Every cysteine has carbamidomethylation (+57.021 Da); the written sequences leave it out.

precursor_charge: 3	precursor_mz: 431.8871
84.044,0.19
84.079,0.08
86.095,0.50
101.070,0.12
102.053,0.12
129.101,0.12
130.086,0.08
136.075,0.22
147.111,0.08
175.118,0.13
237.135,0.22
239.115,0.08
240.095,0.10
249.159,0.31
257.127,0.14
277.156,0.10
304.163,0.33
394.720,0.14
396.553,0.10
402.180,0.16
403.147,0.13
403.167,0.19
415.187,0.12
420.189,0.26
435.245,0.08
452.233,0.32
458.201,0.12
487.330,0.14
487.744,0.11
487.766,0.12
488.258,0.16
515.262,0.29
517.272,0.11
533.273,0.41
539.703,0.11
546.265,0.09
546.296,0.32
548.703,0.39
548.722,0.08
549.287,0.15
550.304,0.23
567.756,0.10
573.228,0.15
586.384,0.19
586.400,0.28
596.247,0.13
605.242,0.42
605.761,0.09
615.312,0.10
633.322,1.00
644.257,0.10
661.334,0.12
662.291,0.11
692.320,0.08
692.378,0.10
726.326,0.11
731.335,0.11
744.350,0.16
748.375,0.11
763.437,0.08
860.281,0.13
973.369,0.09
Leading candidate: QQYLQSIEER
Confidence: 0.99
Modified residues: none; Molecular formula: C55H88N16O20; Calculated monoisotopic mass: 1292.6361 Da; Bond coverage: 7 of 9; Species: Homo sapiens; Precursor neutral mass: 1292.639 Da; Order not fixed by the main ion series: I7-E8
Peak labels: immonium E-H2O (84.04) | immonium L/I (86.10) | a1 (101.07) | immonium Y (136.08) | y1 (175.12) | b2-H2O (239.12) | b2-NH3 (240.10) | internal YL-CO (249.16) | b2 (257.13) | internal YL (277.16) | y2 (304.16) | b3-H2O (402.18) | b3-NH3 (403.17) | b3 (420.19) | b4-H2O (515.26) | b4 (533.27) | y4 (546.30) | y5-H2O (615.31) | y5 (633.32) | b5 (661.33) | b6-NH3 (731.34) | y6-NH3 (744.35) | b6 (748.38)

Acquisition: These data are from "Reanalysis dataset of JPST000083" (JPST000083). Species sampled: Homo sapiens. The peptides come from proteins digested with trypsin. The instrument was TripleTOF 5600.